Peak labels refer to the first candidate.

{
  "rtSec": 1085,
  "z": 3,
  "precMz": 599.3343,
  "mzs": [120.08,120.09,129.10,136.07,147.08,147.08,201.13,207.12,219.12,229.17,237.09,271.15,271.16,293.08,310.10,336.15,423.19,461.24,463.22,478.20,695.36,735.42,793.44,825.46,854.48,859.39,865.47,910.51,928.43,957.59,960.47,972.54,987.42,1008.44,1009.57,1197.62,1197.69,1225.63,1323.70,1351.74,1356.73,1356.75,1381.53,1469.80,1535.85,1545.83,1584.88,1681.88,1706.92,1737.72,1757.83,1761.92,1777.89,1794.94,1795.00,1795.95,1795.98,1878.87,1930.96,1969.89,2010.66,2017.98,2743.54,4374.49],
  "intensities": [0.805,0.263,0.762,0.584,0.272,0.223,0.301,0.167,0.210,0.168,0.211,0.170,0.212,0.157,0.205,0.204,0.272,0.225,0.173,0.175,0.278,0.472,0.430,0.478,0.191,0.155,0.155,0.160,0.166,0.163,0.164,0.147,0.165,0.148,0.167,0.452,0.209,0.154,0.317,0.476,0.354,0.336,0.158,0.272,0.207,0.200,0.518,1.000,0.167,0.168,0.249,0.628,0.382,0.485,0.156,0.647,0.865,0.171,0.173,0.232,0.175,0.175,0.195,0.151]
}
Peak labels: y2 +GA at 147.08 | y13 at 1356.75 | y14 +L at 1469.80 | y14^2 at 735.42 | y15 +D at 1584.88 | y16 +P at 1681.88 | b12 at 1351.74 | b15^2 +NLA at 825.46 | b16 +G at 1706.92 | b3-NH3 at 310.10 | b4-NH3 at 423.19 | prec at 1795.98
Ranking:
1. NPDLALRMAVRNNLAGA [very likely]
Modifications: none
Elemental formula: C75H130N26O23S
Mass error: +16.0 ppm
Cleavages seen: 7 of 16
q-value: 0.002
Protein: Clathrin heavy chain 1 (CLTC, Q00610)
Position in protein: 344-360
Organism: Homo sapiens
Precursor neutral mass: 1794.981 Da

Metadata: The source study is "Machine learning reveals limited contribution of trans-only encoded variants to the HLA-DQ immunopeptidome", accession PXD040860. Species sampled: Homo sapiens. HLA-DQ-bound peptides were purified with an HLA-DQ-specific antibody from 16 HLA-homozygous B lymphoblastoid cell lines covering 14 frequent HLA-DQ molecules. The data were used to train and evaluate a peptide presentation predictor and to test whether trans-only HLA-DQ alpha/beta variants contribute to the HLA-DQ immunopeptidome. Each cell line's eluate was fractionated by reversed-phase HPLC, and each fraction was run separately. Recorded for this sample: run type: fraction series; strain: IHW09061; material: HLA-homozygous B lymphoblastoid cells; medium: RPMI with 15% fetal bovine serum and sodium pyruvate; extract: HLA-DQ-bound peptides (SPVL3 antibody affinity eluate); fraction: RP-HPLC fraction 22. Enzyme: none (no digestion step). MS/MS acquired on TripleTOF 5600.